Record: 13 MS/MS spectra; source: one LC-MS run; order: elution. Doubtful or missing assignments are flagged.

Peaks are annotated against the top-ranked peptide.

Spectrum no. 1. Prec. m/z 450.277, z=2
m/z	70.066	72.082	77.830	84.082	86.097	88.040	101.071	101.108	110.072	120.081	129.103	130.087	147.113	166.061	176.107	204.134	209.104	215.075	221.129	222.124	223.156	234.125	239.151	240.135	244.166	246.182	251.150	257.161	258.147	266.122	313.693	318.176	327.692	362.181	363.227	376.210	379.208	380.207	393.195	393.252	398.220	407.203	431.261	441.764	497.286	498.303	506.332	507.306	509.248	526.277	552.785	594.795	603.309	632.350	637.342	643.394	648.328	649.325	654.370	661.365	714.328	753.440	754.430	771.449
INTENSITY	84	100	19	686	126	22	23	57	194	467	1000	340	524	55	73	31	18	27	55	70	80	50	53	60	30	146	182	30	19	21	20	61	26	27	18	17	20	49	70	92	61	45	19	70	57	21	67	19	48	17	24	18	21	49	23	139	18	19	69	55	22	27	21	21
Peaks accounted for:
mz,ion
72.082,immonium V
84.082,immonium K-NH3
86.097,immonium L/I
101.071,immonium Q
101.108,a(1)
110.072,immonium H
120.081,immonium F
129.103,y(1)-H2O
130.087,y(1)-NH3
147.113,y(1)
223.156,int HL-CO
239.151,b(2)-H2O
240.135,b(2)-NH3
246.182,y(2)
251.150,int HL
257.161,b(2)
327.692,b(5)(2+)
376.210,b(3)-H2O
379.208,int QHL
393.252,y(3)
398.220,int HLF
441.764,precursor-NH3(2+)
497.286,int HLFV
506.332,y(4)
507.306,b(4)
526.277,int QHLF
637.342,b(5)-NH3
643.394,y(5)
654.370,b(5)
753.440,b(6)
754.430,y(6)-NH3
771.449,y(6)
Interpretation: KQHLFVK, probability 0.99
Modified residues: none

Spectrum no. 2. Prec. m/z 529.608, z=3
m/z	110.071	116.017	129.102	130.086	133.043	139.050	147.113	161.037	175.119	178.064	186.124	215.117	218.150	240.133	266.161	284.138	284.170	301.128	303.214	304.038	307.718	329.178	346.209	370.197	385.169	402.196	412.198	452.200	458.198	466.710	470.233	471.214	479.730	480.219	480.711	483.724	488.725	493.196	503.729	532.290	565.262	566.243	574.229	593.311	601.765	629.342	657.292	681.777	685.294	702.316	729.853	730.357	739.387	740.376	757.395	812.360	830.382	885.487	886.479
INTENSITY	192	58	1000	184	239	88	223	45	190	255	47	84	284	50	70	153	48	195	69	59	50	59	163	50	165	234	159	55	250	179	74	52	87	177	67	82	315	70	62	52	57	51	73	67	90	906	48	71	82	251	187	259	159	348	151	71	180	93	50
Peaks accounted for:
mz,ion
110.071,immonium H
129.102,y(1)-H2O
130.086,y(1)-NH3
147.113,y(1)
186.124,b(2)
218.150,y(2)
266.161,int HK
284.138,int PW
301.128,int YH
329.178,y(3)-NH3
346.209,y(3)
385.169,b(4)-NH3
402.196,b(4)
412.198,int QPW
532.290,y(4)
565.262,b(5)
593.311,y(9)(2+)
629.342,y(5)
685.294,b(6)-NH3
702.316,b(6)
729.853,y(12)(2+)
730.357,y(12)(2+) M+1
740.376,y(6)-NH3
757.395,y(6)
885.487,y(7)
Interpretation: KGTDYHKQPWQAK, probability 0.99
Modified residues: none

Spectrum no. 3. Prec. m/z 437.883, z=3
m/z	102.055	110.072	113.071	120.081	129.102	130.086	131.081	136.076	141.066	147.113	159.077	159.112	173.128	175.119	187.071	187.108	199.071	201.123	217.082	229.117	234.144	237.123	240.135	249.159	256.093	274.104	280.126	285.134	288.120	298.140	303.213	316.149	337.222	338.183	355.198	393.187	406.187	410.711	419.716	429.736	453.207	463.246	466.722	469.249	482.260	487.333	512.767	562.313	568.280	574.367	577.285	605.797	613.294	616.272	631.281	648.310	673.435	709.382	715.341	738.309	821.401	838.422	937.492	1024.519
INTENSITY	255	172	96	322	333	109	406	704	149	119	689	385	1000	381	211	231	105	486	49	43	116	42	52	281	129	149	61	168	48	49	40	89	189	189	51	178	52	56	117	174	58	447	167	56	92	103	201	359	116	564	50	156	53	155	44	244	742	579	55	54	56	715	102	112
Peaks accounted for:
mz,ion
102.055,immonium E
120.081,immonium F
131.081,a(2)
141.066,b(2)-H2O
159.077,b(2)
175.119,y(1)
256.093,int GES-H2O
274.104,int GES
288.120,b(3)
298.140,int ESV-H2O
303.213,y(2)
316.149,int ESV
355.198,y(5)(2+)
410.711,y(6)-H2O(2+)
419.716,y(6)(2+)
463.246,y(3)
469.249,y(7)(2+)
512.767,y(8)(2+)
562.313,y(4)
568.280,y(9)-H2O(2+)
577.285,y(9)(2+)
605.797,y(10)(2+)
709.382,y(5)
821.401,y(6)-NH3
838.422,y(6)
937.492,y(7)
1024.519,y(8)
Interpretation: TGESVEFVC[Carbamidomethyl]KR, probability 0.99
Modified residues: carbamidomethylation on C9

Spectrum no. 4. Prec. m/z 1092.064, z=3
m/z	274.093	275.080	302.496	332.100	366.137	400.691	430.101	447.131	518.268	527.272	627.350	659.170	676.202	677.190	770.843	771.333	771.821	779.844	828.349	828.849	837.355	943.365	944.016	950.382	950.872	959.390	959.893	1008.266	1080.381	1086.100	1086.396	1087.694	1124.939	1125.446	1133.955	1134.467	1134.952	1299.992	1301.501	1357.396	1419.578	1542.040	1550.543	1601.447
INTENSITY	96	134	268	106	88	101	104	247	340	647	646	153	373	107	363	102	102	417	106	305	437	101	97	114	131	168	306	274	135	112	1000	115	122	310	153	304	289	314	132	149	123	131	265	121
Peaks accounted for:
mz,ion
275.080,b(2)
332.100,b(3)
400.691,y(6)(2+)
430.101,b(4)-NH3
447.131,b(4)
518.268,y(8)-H2O(2+)
527.272,y(8)(2+)
659.170,b(6)-NH3
676.202,b(6)
770.843,y(12)-H2O(2+)
771.333,y(12)-NH3(2+)
779.844,y(12)(2+)
828.349,y(13)-H2O(2+)
828.849,y(13)-NH3(2+)
837.355,y(13)(2+)
950.382,y(15)-H2O(2+)
950.872,y(15)-NH3(2+)
959.390,y(15)(2+)
959.893,y(15)(2+) M+1
1008.266,b(9)
1086.396,precursor-NH3(3+)
1124.939,y(18)-H2O(2+)
1125.446,y(18)-NH3(2+)
1133.955,y(18)(2+)
1134.467,y(18)(2+) M+1
1299.992,y(21)(2+)
1357.396,b(12)
1542.040,b(26)-NH3(2+)
1550.543,b(26)(2+)
1601.447,b(14)
Interpretation: C[Carbamidomethyl]NGDNDC[Carbamidomethyl]GDFSDEDDC[Carbamidomethyl]ESEPRPPC[Carbamidomethyl]RDR, probability 0.90
Modified residues: carbamidomethylation on C1, carbamidomethylation on C7, carbamidomethylation on C16 and carbamidomethylation on C24

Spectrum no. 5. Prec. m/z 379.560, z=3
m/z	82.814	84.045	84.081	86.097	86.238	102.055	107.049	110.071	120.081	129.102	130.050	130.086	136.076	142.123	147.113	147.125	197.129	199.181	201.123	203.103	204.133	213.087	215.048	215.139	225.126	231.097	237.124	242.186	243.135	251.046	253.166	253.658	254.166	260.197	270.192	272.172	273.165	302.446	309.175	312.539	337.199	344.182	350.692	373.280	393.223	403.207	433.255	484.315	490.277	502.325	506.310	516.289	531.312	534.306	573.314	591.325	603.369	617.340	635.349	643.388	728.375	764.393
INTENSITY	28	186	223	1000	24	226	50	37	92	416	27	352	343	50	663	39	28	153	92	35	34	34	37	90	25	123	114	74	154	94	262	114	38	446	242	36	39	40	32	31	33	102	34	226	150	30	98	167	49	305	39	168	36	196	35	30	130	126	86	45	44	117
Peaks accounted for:
mz,ion
84.045,immonium E-H2O
84.081,immonium K-NH3
86.097,immonium L/I
102.055,immonium E
129.102,y(1)-H2O
130.086,y(1)-NH3
136.076,immonium Y
147.113,y(1)
203.103,int TT
213.087,int TE-H2O
215.139,int EI-CO
231.097,int TE
242.186,y(2)-H2O
243.135,int EI
253.166,b(2)-NH3
260.197,y(2)
270.192,b(2)
309.175,b(5)-H2O(2+)
344.182,int TEI
373.280,y(3)
433.255,b(3)
484.315,y(4)-H2O
502.325,y(4)
506.310,a(4)
516.289,b(4)-H2O
534.306,b(4)
603.369,y(5)
617.340,b(5)-H2O
635.349,b(5)
764.393,b(6)
Interpretation: LRYTTEIIK, probability 0.99
Modified residues: none

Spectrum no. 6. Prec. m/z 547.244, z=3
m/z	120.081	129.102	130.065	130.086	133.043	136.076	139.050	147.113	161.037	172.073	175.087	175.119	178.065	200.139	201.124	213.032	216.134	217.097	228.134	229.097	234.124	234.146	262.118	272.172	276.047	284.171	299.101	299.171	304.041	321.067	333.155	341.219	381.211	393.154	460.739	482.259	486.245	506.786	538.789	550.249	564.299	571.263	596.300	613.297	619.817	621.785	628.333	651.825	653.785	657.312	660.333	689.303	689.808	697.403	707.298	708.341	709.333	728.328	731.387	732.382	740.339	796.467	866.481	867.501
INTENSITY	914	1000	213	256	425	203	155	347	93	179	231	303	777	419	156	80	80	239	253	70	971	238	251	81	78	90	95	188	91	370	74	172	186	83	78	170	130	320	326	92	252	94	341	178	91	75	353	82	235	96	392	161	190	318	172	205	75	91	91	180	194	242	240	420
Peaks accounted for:
mz,ion
133.043,a(1)
175.119,y(1)
321.067,b(2)
460.739,y(7)(2+)
486.245,y(4)-CH4SO
506.786,y(9)-CH4SO(2+)
538.789,y(9)(2+)
550.249,y(4)
564.299,y(10)-CH4SO(2+)
596.300,y(10)(2+)
628.333,y(11)-CH4SO(2+)
651.825,y(11)-NH3(2+)
660.333,y(11)(2+)
708.341,y(12)-CH4SO(2+)
740.339,y(12)(2+)
Interpretation: C[Carbamidomethyl]C[Carbamidomethyl]QDGVTRLPM[Oxidation]MR, probability 0.55; else C[Carbamidomethyl]C[Carbamidomethyl]QDGVTRLPMM[Oxidation]R, probability 0.40

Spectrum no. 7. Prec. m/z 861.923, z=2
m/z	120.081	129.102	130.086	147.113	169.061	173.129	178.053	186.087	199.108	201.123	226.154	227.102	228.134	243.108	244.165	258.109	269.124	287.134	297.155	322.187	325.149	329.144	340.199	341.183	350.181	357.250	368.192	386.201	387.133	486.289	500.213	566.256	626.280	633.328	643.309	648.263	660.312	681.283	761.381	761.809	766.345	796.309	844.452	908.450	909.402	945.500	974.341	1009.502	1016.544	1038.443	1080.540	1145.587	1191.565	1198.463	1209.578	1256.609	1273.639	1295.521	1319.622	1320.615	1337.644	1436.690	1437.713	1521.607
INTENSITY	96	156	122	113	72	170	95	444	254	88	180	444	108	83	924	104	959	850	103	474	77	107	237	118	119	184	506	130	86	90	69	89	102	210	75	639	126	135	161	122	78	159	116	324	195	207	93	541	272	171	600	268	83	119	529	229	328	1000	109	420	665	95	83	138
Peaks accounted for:
mz,ion
120.081,immonium F
129.102,y(1)-H2O
130.086,y(1)-NH3
147.113,y(1)
169.061,b(2)-NH3
173.129,int TV-CO
186.087,b(2)
201.123,int TV
226.154,y(2)-H2O
228.134,int VQ
244.165,y(2)
258.109,int QE
269.124,b(3)-H2O
287.134,b(3)
329.144,int QEA
357.250,y(3)
368.192,b(4)-H2O
386.201,b(4)
486.289,y(4)
626.280,b(6)-NH3
633.328,y(5)
643.309,b(6)
660.312,y(11)-H2O(2+)
761.381,y(6)
844.452,y(7)-CH4SO
908.450,y(7)
945.500,y(8)-CH4SO
1009.502,y(8)
1016.544,y(9)-CH4SO
1080.540,y(9)
1145.587,y(10)-CH4SO
1191.565,y(10)-H2O
1209.578,y(10)
1273.639,y(11)-CH4SO
1319.622,y(11)-H2O
1320.615,y(11)-NH3
1337.644,y(11)
1436.690,y(12)
Interpretation: ANTVQEATFQM[Oxidation]ELPK, probability 0.99
Modified residues: oxidation on M11

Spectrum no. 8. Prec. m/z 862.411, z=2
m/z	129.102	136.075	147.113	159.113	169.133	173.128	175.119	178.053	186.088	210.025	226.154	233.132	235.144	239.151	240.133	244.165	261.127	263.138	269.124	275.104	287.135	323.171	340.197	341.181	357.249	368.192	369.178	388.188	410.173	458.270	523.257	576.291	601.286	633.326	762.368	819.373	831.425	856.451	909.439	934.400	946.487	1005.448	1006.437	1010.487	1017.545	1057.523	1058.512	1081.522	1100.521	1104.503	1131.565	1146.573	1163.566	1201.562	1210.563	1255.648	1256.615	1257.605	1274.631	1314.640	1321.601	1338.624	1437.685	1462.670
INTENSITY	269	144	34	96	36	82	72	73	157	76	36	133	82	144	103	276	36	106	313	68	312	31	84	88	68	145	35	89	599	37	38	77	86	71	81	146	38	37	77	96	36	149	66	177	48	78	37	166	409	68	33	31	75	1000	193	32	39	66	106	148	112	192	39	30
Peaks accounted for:
mz,ion
136.075,immonium Y
175.119,y(1)
235.144,a(2)
263.138,b(2)
410.173,b(3)
523.257,b(4)
576.291,y(4)
601.286,y(10)(2+)
819.373,y(6)
934.400,y(7)
1005.448,y(8)
1104.503,y(9)
1201.562,y(10)
1314.640,y(11)
Interpretation: YVM[Oxidation]LPVADQDQC[Carbamidomethyl]IR, probability 0.99
Modified residues: oxidation on M3 and carbamidomethylation on C12

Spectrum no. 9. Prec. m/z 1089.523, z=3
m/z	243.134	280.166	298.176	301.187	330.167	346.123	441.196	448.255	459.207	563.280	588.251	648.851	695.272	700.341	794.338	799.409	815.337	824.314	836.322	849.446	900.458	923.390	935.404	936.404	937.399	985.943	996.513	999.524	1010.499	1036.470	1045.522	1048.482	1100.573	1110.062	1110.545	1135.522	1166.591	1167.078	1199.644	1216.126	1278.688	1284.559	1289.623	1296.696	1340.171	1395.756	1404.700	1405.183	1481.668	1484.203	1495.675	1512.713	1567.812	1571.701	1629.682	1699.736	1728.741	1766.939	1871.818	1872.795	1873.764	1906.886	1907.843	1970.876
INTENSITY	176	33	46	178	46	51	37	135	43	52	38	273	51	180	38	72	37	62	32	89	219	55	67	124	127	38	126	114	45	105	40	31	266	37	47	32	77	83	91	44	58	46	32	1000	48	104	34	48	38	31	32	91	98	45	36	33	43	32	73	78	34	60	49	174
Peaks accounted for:
mz,ion
243.134,b(2)
280.166,int PVT-H2O
298.176,int PVT
301.187,y(3)
330.167,b(3)
346.123,int ESE
441.196,b(4)-H2O
448.255,y(4)
459.207,b(4)
563.280,y(5)
588.251,b(5)
648.851,y(12)(2+)
700.341,y(6)
799.409,y(7)
836.322,b(7)
900.458,y(8)
935.404,b(8)
936.404,b(17)(2+)
985.943,b(18)(2+)
999.524,y(9)
1045.522,y(20)(2+)
1048.482,b(9)
1100.573,y(10)
1110.062,y(21)(2+)
1166.591,y(22)(2+)
1199.644,y(11)
1216.126,y(23)(2+)
1278.688,y(12)-H2O
1289.623,y(24)(2+)
1296.696,y(12)
1340.171,y(25)(2+)
1395.756,y(13)
1404.700,y(26)(2+)
1512.713,y(28)(2+)
1567.812,y(15)
1571.701,b(14)
1699.736,b(15)
1766.939,y(17)
1871.818,b(17)
1970.876,b(18)
Interpretation: LESEETM[Oxidation]VLEAHDAQGDVPVTVTVHDFPGK, probability 0.99
Modified residues: oxidation on M7

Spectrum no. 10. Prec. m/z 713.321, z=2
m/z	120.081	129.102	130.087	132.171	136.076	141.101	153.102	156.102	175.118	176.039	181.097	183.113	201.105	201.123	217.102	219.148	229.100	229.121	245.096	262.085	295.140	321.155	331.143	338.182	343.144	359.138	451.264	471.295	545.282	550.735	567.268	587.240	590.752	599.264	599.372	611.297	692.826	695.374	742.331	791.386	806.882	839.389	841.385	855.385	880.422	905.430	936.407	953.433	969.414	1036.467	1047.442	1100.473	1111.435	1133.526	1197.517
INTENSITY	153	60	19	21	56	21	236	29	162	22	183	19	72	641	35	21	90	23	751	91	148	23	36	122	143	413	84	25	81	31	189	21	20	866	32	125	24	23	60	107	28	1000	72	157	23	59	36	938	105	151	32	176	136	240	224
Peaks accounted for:
mz,ion
136.076,immonium Y
175.118,y(1)
201.105,int PM-CO
201.123,a(2)
217.102,int PM[Oxidation]-CO
229.100,int PM
229.121,b(2)
245.096,int PM[Oxidation]
262.085,int M[Oxidation]N
321.155,y(2)-NH3
338.182,y(2)
343.144,int NPM
359.138,int PM[Oxidation]N
451.264,y(3)
550.735,y(8)(2+)
567.268,y(9)-CH4SO(2+)
590.752,y(9)-NH3(2+)
599.264,y(9)(2+)
611.297,y(4)
742.331,y(5)
839.389,y(6)
936.407,y(7)-NH3
953.433,y(7)
1036.467,y(8)-CH4SO
1100.473,y(8)
1133.526,y(9)-CH4SO
1197.517,y(9)
Interpretation: DIPM[Oxidation]NPMC[Carbamidomethyl]IYR, probability 0.99
Modified residues: oxidation on M4 and carbamidomethylation on C8

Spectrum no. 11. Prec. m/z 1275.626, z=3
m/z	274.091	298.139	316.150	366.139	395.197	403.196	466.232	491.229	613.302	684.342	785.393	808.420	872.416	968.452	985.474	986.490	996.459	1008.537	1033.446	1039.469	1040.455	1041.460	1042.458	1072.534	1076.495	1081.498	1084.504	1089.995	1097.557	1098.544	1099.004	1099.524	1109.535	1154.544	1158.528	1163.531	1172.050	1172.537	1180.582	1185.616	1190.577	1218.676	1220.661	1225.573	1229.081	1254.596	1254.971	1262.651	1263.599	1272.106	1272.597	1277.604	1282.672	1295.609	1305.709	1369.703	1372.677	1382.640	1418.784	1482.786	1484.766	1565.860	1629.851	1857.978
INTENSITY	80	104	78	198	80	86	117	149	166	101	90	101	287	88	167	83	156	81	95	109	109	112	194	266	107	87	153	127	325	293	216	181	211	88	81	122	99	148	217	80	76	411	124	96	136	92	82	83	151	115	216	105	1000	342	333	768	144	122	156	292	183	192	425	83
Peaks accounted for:
mz,ion
395.197,y(3)
403.196,b(4)-H2O
466.232,y(4)
613.302,y(5)
684.342,y(6)
785.393,y(7)
808.420,y(8)-CH4SO
872.416,y(8)
996.459,b(8)
1008.537,y(10)-CH4SO
1033.446,b(18)-NH3(2+)
1072.534,y(10)
1089.995,b(19)-NH3(2+)
1109.535,b(9)
1172.050,b(20)(2+)
1180.582,b(10)
1185.616,y(11)
1218.676,y(12)-CH4SO
1263.599,b(22)-NH3(2+)
1272.106,b(22)(2+)
1272.597,b(22)(2+) M+1
1277.604,b(11)-H2O
1282.672,y(12)
1295.609,b(11)
1305.709,y(13)-CH4SO
1369.703,y(13)
1382.640,b(12)
1418.784,y(14)-CH4SO
1482.786,y(14)
1565.860,y(15)-CH4SO
1629.851,y(15)
Interpretation: FATTFYQHLADSKNDNDNIFLSPLSISTAFAM[Oxidation]TK, probability 0.99
Modified residues: oxidation on M32

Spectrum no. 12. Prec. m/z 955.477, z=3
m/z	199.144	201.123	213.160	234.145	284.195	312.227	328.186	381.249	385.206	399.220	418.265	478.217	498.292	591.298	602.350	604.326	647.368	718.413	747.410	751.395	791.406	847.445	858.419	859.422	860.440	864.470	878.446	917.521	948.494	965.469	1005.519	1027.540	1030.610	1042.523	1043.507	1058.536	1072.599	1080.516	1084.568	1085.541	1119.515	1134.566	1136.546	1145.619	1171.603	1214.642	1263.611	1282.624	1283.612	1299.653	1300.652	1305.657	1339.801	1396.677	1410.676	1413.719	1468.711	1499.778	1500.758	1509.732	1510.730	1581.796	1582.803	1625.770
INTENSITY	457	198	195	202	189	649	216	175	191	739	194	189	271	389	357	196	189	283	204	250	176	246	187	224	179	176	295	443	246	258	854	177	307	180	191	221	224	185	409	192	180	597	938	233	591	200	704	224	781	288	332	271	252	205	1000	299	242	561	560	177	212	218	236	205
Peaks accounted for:
mz,ion
234.145,y(2)
284.195,int GLI
399.220,int GLID
478.217,y(4)
591.298,y(5)
747.410,b(6)
791.406,y(7)
860.440,y(8)-H2O
878.446,y(8)
917.521,b(8)
965.469,y(9)
1030.610,b(9)
1119.515,y(11)-NH3
1136.546,y(11)
1145.619,b(10)
1283.612,y(12)
1305.657,b(11)
1396.677,y(13)
1468.711,b(12)
1581.796,b(13)
1582.803,b(13) M+1
Interpretation: SRVYLQGLIDC[Carbamidomethyl]YLFGNSSTVLEDSK, probability 0.99
Modified residues: carbamidomethylation on C11

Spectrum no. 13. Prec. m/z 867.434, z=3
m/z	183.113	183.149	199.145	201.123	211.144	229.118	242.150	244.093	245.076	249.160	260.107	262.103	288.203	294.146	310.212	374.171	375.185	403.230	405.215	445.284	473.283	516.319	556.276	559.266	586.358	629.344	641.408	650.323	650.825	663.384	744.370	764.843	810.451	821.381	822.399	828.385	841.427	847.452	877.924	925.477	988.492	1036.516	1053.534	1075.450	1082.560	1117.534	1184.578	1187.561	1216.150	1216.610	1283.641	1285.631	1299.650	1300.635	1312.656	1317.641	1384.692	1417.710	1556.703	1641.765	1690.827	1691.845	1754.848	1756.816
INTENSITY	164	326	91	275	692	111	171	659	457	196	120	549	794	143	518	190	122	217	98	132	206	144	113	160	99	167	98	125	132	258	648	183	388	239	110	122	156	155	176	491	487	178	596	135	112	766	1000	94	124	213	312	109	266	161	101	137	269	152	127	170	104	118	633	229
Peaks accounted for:
mz,ion
183.113,int VT-H2O
201.123,int VT
229.118,int EV
244.093,int QD
260.107,int C[Carbamidomethyl]V
288.203,y(2)
374.171,int PFE
403.230,y(3)
516.319,y(4)
559.266,b(10)(2+)
629.344,b(6)
650.323,b(12)-H2O(2+)
650.825,b(12)-H2O(2+) M+1
663.384,y(5)
744.370,b(7)
810.451,y(6)
841.427,b(8)
925.477,y(7)
988.492,b(9)
1036.516,y(8)-NH3
1053.534,y(8)
1117.534,b(10)
1184.578,y(9)
1216.610,b(11)
1283.641,y(10)
1299.650,b(12)-H2O
1300.635,b(12)-NH3
1317.641,b(12)
1384.692,y(11)
Interpretation: KGIC[Carbamidomethyl]VADPFEVTVMQDFFIDLR, probability 0.99
Modified residues: carbamidomethylation on C4

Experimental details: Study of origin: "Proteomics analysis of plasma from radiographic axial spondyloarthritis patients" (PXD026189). In terms of species, the sample is from Homo sapiens. Experimental condition: material: depleted plasma; time: baseline; treatment: none (pre-treatment); clinical group: axial spondyloarthritis, non-responder. For digestion, trypsin was used. Acquisition instrument: Q Exactive HF.